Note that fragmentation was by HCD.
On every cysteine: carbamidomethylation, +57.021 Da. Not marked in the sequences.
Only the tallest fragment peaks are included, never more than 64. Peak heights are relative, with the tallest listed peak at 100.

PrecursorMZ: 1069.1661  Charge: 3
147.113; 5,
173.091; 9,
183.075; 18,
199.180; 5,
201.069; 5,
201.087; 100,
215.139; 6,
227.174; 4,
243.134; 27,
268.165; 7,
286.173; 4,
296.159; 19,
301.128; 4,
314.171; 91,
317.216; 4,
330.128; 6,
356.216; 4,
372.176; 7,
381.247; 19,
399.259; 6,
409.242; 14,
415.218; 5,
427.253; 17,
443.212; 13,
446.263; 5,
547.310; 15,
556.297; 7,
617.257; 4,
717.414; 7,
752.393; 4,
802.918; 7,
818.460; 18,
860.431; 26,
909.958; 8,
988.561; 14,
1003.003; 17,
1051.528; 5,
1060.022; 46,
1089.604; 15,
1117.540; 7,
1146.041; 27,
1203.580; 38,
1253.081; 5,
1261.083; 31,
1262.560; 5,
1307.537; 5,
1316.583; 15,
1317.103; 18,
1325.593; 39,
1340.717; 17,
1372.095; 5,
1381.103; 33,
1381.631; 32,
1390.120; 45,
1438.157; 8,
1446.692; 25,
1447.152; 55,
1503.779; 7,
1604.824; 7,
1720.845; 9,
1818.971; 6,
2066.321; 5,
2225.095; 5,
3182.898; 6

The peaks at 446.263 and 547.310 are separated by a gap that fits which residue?
Taking the difference yields 101.047, in agreement with threonine (T), residue mass 101.048.

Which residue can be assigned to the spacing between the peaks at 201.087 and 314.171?
The gap comes to 113.084. The residue that fits is leucine or isoleucine (L/I), residue mass 113.084.

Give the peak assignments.
m/z 147.11: y1 +K
m/z 317.22: y3 +AV
m/z 446.26: y4 +E
m/z 547.31: y5 +T
m/z 717.41: y7 +GI
m/z 818.46: y8 +T
m/z 988.56: y10 +GI
m/z 1089.60: y11 +T
m/z 1340.72: y13 +HN
m/z 1503.78: y14 +Y
m/z 752.39: y14^2
m/z 1604.82: y15 +T
m/z 802.92: y15^2
m/z 860.43: y16^2 +D
m/z 909.96: y17^2 +V
m/z 1003.00: y18^2 +W
m/z 1060.02: y20^2 +GG
m/z 1117.54: y21^2 +D
m/z 1146.04: y22^2 +G
m/z 1261.08: y24^2 +DD
m/z 1325.59: y25^2 +E
m/z 1390.12: y26^2 +E
m/z 201.09: b2 +EA
m/z 314.17: b3 +I
m/z 427.25: b4 +I
m/z 556.30: b5 +E
m/z 1316.58: y25-H2O^2
m/z 1381.10: y26-H2O^2
m/z 1438.16: y27-NH3^2
m/z 183.08: b2-H2O
m/z 296.16: b3-H2O
m/z 409.24: b4-H2O
m/z 1372.10: b26-NH3^2
m/z 173.09: a2
m/z 286.17: a3
m/z 399.26: a4
m/z 199.18: internal II-CO
m/z 215.14: internal IT
m/z 227.17: internal II
m/z 243.13: internal IE
m/z 301.13: internal YH
m/z 356.22: internal IIE
m/z 372.18: internal IEE
m/z 415.22: internal ITEA

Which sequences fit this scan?
  EAIIEEDDGDGGWVDTYHNTGITGITEAVK (confidence 99%)